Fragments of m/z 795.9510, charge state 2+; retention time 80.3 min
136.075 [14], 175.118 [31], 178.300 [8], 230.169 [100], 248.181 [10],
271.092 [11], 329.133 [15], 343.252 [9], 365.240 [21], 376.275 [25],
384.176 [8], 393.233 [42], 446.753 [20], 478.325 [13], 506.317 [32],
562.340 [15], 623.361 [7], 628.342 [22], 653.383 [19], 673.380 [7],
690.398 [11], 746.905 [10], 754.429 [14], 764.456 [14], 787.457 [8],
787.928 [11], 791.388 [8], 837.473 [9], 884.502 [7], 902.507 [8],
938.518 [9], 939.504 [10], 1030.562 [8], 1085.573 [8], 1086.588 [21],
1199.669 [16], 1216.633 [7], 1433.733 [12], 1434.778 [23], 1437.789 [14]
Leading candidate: (+229.16)-YLFTFQGEK(+229.16)
Confidence in the match: 0.99
Chemical formula: C71[13C]8H117N13[15N]2O19 | Theoretical neutral mass: 1589.8859 Da | Intensity explained: 55% | Backbone bonds with an ion: 8 of 8 | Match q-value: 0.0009
Explained peaks: 136.075 (imm Y); 230.169 (cleaved tag); 365.240 (a1); 376.275 (y1); 393.233 (b1); 478.325 (a2); 506.317 (b2); 562.340 (y3); 653.383 (b3); 673.380 (y4-NH3); 690.398 (y4); 754.429 (b4); 837.473 (y5); 938.518 (y6); 1085.573 (y7); 1086.588 (b7)

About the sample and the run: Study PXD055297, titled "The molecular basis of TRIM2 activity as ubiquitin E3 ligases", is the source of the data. Species listed for the study: Homo sapiens and Mus musculus. Sample details: method: TMT isobaric labelling, high pH reversed-phase fractionation, nanoLC-MS/MS DDA; fraction: fraction 7. The proteins underwent trypsin digestion. Fragmented by HCD.